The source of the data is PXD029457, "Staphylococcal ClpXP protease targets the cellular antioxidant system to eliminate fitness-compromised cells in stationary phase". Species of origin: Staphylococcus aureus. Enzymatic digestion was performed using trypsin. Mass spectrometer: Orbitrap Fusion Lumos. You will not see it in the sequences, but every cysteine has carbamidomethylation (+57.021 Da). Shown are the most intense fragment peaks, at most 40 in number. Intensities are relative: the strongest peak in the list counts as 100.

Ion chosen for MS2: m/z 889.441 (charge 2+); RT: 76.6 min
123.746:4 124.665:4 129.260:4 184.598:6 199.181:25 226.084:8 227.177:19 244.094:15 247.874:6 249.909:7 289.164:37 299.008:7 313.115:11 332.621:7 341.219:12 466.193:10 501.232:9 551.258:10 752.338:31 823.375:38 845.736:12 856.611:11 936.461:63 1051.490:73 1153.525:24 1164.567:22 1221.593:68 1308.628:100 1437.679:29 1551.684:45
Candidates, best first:
1) LINESGIDLASNFDNR, 0.99
Backbone bonds with an ion: 11 of 15; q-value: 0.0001; Source protein: Phosphoribosylformylglycinamidine cyclo-ligase (purM, P67721); Residues: 197-212; Residues whose order the peaks leave open: S11-N12, F13-D14, N15-R16
Fragment annotation: y2 = 289.164, y4 = 551.258, y6 = 752.338, y7 = 823.375, y8 = 936.461, y9 = 1051.490, y10 = 1164.567, y11 = 1221.593, y12 = 1308.628, y13 = 1437.679, b2 = 227.177, b3 = 341.219, a2 = 199.181, internal-NE-H2O = 226.084, internal-NE = 244.094